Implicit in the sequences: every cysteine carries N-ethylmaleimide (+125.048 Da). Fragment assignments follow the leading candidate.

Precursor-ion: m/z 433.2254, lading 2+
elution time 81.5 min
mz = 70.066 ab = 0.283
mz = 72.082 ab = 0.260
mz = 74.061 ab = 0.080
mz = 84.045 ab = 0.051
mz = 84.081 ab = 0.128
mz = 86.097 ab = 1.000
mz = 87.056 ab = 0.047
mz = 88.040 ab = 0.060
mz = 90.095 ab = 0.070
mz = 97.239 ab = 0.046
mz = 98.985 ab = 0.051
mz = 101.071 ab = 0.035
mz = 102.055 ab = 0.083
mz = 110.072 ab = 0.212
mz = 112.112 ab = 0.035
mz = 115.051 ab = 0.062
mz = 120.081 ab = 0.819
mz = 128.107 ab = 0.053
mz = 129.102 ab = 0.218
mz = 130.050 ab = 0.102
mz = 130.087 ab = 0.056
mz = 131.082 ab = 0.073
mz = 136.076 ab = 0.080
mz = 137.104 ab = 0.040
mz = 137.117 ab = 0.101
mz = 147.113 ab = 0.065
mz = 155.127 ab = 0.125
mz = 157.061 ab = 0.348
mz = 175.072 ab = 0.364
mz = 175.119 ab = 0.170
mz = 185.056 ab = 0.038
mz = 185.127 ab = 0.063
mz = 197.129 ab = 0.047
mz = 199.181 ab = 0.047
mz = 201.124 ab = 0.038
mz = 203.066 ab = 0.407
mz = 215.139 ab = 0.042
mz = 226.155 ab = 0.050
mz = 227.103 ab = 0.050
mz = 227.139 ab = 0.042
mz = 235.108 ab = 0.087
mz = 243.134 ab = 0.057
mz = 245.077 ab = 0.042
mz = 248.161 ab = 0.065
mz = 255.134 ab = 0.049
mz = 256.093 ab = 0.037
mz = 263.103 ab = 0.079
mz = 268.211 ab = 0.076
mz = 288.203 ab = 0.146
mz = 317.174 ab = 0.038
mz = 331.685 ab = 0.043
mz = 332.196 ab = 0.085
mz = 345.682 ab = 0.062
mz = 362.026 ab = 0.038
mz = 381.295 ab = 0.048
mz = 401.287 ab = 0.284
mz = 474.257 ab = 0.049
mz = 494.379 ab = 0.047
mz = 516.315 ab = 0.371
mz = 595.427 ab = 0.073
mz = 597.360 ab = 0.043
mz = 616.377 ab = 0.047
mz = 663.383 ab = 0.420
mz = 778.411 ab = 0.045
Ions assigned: 175.12 y1, 288.20 y2, 401.29 y3, 516.32 y4, 663.38 y5, 332.20 y5²⁺, 778.41 y6, 203.07 b2, 185.06 b2-H2O, 175.07 a2, 235.11 int DF-CO, 263.10 int DF, 86.10 Imm-L/I, 88.04 Imm-D, 120.08 Imm-F
Possible identities:
1. SDFDILR [almost certain, 99%]
Chemical formula: C38H60N10O13; Precursor error: +2.4 ppm; Backbone bonds with an ion: 6 of 6; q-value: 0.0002

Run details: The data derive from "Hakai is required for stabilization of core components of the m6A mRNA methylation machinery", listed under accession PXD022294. Taxonomy: Drosophila melanogaster. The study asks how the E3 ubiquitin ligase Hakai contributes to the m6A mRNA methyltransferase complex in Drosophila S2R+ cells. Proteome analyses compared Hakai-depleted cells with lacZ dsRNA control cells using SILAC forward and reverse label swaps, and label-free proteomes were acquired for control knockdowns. Sample details: strain: S2R+; material: cells; silac mix: Hakai knockdown (heavy) vs lacZ control knockdown (light), forward. The protein sample was treated with trypsin for digestion. Instrument = Q Exactive Plus; fragmentation = HCD.